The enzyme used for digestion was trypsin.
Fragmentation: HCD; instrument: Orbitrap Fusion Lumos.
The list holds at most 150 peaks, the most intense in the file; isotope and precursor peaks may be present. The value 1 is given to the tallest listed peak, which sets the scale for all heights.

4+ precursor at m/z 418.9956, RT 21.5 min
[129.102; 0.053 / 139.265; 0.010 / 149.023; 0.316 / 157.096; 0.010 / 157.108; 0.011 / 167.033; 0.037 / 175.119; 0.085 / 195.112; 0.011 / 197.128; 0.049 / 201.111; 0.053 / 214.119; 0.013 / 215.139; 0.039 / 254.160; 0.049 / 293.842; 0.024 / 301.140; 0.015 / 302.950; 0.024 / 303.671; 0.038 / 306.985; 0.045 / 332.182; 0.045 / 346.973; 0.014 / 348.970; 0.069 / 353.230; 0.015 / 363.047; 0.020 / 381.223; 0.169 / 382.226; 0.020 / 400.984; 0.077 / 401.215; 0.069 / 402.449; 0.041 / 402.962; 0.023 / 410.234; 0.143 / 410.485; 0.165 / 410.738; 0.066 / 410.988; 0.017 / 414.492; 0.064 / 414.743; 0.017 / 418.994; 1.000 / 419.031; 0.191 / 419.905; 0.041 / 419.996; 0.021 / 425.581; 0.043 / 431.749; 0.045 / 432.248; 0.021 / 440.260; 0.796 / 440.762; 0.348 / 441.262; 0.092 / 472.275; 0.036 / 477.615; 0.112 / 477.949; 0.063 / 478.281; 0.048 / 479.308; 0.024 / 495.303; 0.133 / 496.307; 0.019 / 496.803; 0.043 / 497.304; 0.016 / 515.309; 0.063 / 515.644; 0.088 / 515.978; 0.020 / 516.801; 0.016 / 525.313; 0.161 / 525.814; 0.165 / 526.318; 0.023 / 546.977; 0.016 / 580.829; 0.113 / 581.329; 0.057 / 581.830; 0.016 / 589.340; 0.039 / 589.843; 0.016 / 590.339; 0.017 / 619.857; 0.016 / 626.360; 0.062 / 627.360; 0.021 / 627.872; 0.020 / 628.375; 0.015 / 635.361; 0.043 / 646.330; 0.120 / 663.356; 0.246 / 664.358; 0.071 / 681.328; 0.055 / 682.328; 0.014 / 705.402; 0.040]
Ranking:
1. ELRPQGLPRPKPER [very high]
Chemical formula: C73H125N25O20; Explained intensity: 72%; Order not shown by the fragments: P8-R9, P10-K11, P12-E13
Matched peaks: 175.12 is y1, 401.22 is y3, 201.11 is y3++, 626.36 is y5, 440.26 is y7++, 293.84 is y7+++, 496.80 is y8++, 525.31 is y9++, 589.34 is y10++, 425.58 is y11+++, 477.62 is y12+++, 515.31 is y13+++, 157.11 is y1-H2O, 431.75 is y7-NH3++, 516.80 is y9-NH3++, 580.83 is y10-NH3++, 381.22 is b3-H2O, 303.67 is b5-H2O++, 663.36 is b6-H2O, 332.18 is b6-H2O++, 627.87 is b11-H2O++, 215.14 is a2, 414.49 is p-H2O++++, 414.74 is p-NH3++++, 418.99 is p++++, 254.16 is internal-RP, 479.31 is internal-PRPK, 495.30 is internal-LRPQ, 705.40 is internal-PRPKPE, 382.23 is b3-H2O isotope, 432.25 is y7-NH3++ isotope, 440.76 is y7++ isotope, 441.26 is y7++ 2nd isotope, 477.95 is y12+++ isotope, 478.28 is y12+++ 2nd isotope, 496.31 is internal-LRPQ isotope, 497.30 is y8++ isotope, 515.64 is y13+++ isotope, 515.98 is y13+++ 2nd isotope, 525.81 is y9++ isotope, 526.32 is y9++ 2nd isotope, 581.33 is y10-NH3++ isotope, 581.83 is y10-NH3++ 2nd isotope, 589.84 is y10++ isotope, 627.36 is y5 isotope, 628.38 is b11-H2O++ isotope, 664.36 is b6-H2O isotope